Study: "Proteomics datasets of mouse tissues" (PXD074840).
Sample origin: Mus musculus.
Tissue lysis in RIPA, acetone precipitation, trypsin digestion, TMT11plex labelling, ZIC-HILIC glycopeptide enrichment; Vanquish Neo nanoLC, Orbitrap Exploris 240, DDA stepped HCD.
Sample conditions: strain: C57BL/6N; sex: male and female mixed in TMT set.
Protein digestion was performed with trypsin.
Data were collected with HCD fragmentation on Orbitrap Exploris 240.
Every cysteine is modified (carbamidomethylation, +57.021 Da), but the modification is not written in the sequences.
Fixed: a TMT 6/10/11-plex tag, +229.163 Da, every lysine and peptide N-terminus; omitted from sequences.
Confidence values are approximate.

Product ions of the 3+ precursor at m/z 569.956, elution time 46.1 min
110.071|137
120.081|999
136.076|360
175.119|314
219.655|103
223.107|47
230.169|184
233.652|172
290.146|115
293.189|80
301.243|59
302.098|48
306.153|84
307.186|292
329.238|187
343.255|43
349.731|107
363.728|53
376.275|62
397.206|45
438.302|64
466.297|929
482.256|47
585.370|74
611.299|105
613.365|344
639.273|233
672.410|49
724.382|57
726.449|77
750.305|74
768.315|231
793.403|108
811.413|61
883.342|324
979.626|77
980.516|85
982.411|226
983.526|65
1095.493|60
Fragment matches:
175.119  y1 +R
290.146  y2 +D
639.273  y5 +GYE
768.315  y6 +E
883.342  y7 +D
982.411  y8 +V
1095.493  y9 +L
329.238  b1 +V
466.297  b2 +H
233.652  b2(2+)
613.365  b3 +F
307.186  b3(2+)
726.449  b4 +L
363.728  b4(2+)
750.305  y6-H2O
301.243  a1
438.302  a2
585.370  a3
302.098  int. DEG
110.071  Imm-H
120.081  Imm-F
136.076  Imm-Y
230.169  cleaved tag
Interpretation: VHFLVDEGYEDR
ID confidence: 99%
PTMs: only the fixed ones
Formula: C74[13C]4H115N18[15N]O24
Intensity explained: 82%
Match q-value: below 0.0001
Protein: N-acetyltaurine hydrolase (Pter, Q60866)
Position in protein: 281-292
Organism: Mus musculus
Residues whose order the peaks leave open: G8-E10